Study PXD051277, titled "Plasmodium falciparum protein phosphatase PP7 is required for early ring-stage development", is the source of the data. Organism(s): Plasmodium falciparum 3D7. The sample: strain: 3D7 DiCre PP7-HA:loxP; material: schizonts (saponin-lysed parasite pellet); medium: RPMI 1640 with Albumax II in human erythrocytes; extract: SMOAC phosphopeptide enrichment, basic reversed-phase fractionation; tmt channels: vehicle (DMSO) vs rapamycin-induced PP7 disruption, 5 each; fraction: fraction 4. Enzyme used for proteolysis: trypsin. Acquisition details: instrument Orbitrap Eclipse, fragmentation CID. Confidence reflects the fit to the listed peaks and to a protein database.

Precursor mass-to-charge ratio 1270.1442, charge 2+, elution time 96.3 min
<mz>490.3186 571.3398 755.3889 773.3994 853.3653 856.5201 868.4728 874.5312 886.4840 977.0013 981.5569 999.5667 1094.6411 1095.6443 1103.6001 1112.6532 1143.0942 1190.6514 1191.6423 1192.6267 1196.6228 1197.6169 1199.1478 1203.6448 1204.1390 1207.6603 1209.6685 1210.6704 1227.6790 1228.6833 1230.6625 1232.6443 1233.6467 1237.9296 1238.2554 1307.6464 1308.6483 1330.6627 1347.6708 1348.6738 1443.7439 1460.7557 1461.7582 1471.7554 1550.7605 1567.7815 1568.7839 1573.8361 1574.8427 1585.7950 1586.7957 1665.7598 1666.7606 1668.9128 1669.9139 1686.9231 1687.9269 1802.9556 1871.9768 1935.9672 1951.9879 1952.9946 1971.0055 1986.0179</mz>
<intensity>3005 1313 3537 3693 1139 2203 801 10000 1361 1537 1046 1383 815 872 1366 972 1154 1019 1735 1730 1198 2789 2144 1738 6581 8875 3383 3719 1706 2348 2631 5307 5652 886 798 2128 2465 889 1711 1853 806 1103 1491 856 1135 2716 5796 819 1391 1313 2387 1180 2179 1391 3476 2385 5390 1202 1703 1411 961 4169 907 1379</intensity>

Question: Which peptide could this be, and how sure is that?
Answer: [TMT6plex]-NINS[Phospho]DIIIDENDIRDNK[TMT6plex] [almost certain]

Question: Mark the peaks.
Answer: y2 at 490.3186; b3 at 571.3398; b5-H3PO4 at 755.3889; b5 at 853.3653; y5-H2O at 856.5201; b6-H3PO4 at 868.4728; y5 at 874.5312; b7-H3PO4 at 981.5569; b8-H3PO4 at 1094.6411; b8-H3PO4 iso1 at 1095.6443; y7 at 1103.6001; b8 at 1192.6267; b9-H3PO4 at 1209.6685; b9-H3PO4 iso1 at 1210.6704; y8 at 1232.6443; y8 iso1 at 1233.6467; b9 at 1307.6464; b9 iso1 at 1308.6483; y9 at 1347.6708; y9 iso1 at 1348.6738; y10 at 1460.7557; y10 iso1 at 1461.7582; b12-H3PO4 at 1567.7815; y11 at 1573.8361; y11 iso1 at 1574.8427; b12 at 1665.7598; b12 iso1 at 1666.7606; y12-H2O at 1668.9128; y12 at 1686.9231; b15-H3PO4 at 1951.9879